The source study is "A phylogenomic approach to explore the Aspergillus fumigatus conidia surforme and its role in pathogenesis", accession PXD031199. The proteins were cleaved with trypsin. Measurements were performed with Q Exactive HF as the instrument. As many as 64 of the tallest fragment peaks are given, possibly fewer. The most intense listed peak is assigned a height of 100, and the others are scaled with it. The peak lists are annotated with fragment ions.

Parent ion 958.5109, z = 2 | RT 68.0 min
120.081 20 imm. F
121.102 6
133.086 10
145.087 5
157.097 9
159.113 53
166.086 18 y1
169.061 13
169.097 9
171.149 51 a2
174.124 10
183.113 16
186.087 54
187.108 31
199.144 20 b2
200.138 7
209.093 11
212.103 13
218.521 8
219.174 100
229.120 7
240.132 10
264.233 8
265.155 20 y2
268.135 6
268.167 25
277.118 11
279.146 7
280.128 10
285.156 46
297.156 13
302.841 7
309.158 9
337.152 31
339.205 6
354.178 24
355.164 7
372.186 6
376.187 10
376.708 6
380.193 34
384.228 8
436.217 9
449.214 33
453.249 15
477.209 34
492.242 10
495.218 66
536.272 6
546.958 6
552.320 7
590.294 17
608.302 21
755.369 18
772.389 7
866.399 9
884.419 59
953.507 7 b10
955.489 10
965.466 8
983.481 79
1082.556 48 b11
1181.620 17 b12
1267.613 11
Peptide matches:
#1 VVPGGPADLFEVVGQVSVF - 80%